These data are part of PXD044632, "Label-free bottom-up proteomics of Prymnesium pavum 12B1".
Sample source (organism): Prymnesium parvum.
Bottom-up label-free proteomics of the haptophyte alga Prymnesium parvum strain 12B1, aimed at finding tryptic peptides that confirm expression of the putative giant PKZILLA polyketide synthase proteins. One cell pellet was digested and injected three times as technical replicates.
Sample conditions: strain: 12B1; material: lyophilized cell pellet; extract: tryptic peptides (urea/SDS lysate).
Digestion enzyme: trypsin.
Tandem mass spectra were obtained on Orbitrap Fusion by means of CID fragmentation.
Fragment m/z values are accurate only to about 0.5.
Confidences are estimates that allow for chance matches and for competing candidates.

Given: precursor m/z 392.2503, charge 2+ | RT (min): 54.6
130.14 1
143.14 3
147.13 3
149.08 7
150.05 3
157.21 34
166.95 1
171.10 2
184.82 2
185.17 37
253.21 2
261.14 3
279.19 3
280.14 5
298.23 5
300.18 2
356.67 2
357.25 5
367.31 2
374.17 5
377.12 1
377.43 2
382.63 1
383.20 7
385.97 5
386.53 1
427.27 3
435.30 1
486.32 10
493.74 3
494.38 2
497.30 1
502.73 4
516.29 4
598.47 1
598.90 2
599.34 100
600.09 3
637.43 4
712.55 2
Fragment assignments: 147.13: y1 +K, 357.25: y3 +PI, 486.32: y4 +E, 599.34: y5 +L, 300.18: y5++, 185.17: b2 +AL, 298.23: b3 +L, 427.27: b4 +E, 637.43: b6 +PI, 280.14: b3-H2O, 157.21: a2
Call: ALLEPIK (almost certain, 99%)
PTMs: none; Chemical formula: C37H66N8O10; Error: -5.3 ppm; Matched intensity: 73%; Bonds covered: 4 of 6; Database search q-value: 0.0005; Neutral mass: 782.486 Da; Order not shown by the fragments: A1-L2, P5-I6